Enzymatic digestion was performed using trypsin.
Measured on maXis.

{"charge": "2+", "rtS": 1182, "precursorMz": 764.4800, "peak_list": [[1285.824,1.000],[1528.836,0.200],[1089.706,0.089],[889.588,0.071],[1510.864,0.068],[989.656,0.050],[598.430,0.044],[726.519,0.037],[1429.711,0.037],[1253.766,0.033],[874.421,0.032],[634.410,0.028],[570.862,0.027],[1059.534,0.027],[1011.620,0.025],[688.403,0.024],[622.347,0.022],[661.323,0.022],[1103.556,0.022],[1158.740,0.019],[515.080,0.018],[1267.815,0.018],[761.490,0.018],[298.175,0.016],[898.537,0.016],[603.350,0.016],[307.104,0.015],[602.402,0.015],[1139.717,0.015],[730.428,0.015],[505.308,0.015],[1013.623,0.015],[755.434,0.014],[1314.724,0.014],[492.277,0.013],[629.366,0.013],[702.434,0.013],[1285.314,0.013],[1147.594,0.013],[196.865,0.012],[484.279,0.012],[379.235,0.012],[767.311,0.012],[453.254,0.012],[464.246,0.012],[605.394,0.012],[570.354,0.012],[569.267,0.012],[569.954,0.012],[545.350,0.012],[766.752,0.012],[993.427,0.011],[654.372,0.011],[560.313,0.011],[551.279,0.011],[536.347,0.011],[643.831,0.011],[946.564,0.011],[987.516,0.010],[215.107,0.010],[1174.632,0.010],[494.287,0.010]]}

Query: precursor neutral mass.
The value is 1526.945 Da, the product of (m/z − 1.00728) and 2.

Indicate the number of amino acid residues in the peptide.
A total of 13 residues.

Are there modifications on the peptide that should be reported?
None to report.

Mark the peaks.
internal-PVT = 298.18, y9-H2O++ = 536.35, y9++ = 545.35, y5 = 598.43, y11-H2O++ = 634.41, internal-PVTVYK = 688.40, y6 = 726.52, y7 = 889.59, y9 = 1089.71, y11-H2O = 1267.82, y11 = 1285.82

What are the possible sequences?
1) EIPVTVYKPIIKK - confident

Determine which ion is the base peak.
The identity of the m/z 1285.824 peak is y11: the last 11 residues (PVTVYKPIIKK), charge 1+.

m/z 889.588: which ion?
Identity of m/z 889.588: y7 - the last 7 residues (YKPIIKK), charge 1+.

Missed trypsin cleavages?
1: after K12.